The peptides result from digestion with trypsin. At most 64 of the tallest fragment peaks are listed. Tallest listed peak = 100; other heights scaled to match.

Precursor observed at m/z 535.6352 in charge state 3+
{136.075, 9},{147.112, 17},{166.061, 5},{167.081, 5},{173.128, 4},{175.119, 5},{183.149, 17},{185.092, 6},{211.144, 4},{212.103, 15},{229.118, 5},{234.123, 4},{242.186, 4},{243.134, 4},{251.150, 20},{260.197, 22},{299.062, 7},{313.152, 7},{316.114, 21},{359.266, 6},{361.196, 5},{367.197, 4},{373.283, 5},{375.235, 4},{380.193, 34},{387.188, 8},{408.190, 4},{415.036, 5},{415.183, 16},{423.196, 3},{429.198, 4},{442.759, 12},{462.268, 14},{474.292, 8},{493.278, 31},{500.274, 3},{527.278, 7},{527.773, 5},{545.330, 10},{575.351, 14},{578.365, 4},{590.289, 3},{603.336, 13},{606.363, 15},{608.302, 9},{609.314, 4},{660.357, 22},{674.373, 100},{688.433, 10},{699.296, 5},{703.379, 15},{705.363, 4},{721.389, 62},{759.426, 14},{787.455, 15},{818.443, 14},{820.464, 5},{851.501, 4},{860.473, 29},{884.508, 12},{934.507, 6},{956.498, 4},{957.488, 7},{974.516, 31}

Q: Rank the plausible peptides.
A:
#1 IHELIDPIAEDVLK 0.99

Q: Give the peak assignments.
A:
| m/z | ion |
|---|---|
| 147.112 | y1 |
| 183.149 | int. PI-CO |
| 211.144 | int. PI |
| 229.118 | int. ID |
| 242.186 | y2-H2O |
| 243.134 | int. EL |
| 251.150 | b2 |
| 260.197 | y2 |
| 316.114 | int. AED |
| 359.266 | y3 |
| 361.196 | b6++ |
| 380.193 | b3 |
| 415.183 | int. AEDV |
| 429.198 | int. IAED |
| 442.759 | y8++ |
| 474.292 | y4 |
| 493.278 | b4 |
| 500.274 | y9++ |
| 578.365 | a5 |
| 603.336 | y5 |
| 606.363 | b5 |
| 674.373 | y6 |
| 703.379 | b6-H2O |
| 721.389 | b6 |
| 787.455 | y7 |
| 818.443 | b7 |
| 884.508 | y8 |

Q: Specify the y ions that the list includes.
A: y1, y2, y3, y4, y5, y6, y7, y8 and y9.